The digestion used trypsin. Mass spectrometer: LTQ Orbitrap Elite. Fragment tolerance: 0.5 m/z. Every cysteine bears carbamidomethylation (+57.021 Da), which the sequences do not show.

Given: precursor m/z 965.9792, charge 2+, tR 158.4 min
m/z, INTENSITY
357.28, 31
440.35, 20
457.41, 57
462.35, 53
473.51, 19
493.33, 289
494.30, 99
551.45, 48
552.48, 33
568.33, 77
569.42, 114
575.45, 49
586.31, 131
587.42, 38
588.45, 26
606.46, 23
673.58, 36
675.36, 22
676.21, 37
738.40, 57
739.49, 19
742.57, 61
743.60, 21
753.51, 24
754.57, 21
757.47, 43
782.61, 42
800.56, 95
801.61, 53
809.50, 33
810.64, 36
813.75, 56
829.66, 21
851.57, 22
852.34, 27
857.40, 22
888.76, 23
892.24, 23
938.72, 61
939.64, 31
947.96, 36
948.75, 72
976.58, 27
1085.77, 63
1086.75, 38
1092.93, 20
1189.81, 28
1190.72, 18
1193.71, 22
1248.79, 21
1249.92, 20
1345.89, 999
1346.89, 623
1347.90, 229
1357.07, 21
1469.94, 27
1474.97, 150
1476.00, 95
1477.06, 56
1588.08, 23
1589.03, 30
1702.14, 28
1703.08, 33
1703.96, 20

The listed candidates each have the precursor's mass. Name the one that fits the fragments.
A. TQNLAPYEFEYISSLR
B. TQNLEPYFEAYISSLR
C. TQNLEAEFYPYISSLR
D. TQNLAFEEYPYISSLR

B fits best. b and y ions with a match: 11 for A, 18 for B, 14 for C and 12 for D.

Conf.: 99%
Labelled peaks: b4-17 440.35 | b4 457.41 | y4 462.35 | b5-18 568.33 | b5-17 569.42 | y5 575.45 | b5 586.31 | b5 iso1 587.42 | y11^2+ 673.58 | y7 809.50 | b7-17 829.66 | y14^2+ 851.57 | y8 938.72 | y8 iso1 939.64 | b8-17 976.58 | y9 1085.77 | y9 iso1 1086.75 | b10 1193.71 | y10 1248.79 | y10 iso1 1249.92 | y11 1345.89 | y11 iso1 1346.89 | b12 1469.94 | y12 1474.97 | y12 iso1 1476.00 | y13 1588.08 | y14 1702.14 | y14 iso1 1703.08